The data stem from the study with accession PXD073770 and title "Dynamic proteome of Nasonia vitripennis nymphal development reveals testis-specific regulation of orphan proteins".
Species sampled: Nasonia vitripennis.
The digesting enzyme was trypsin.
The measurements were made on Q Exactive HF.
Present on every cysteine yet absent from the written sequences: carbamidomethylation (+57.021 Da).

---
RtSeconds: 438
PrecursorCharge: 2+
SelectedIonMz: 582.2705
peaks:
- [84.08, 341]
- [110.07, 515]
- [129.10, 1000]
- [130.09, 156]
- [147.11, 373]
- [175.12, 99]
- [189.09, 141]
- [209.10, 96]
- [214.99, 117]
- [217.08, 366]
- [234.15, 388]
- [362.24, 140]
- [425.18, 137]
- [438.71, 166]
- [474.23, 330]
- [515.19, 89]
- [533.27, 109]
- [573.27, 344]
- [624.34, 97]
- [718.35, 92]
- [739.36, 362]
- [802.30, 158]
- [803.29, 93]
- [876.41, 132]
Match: SEAHDFDKSK
Conf.: 99%
Mods: none; Elemental formula: C49H74N14O19; Calculated mass: 1162.5255 Da; Precursor mass error: +0.8 ppm; Intensity explained: 91%; Residues the ladder does not order: S1-E2, F6-D7
Labelled peaks:
- K-17 immonium, 84.08
- H immonium, 110.07
- y1-18, 129.10
- y1-17, 130.09
- y1, 147.11
- a2, 189.09
- internal-AH, 209.10
- b2, 217.08
- y2, 234.15
- y3, 362.24
- b4, 425.18
- y7^2, 438.71
- y8^2, 474.23
- internal-HDFD, 515.19
- p-18^2, 573.27
- y5, 624.34
- y6, 739.36
- b7, 802.30
- y7, 876.41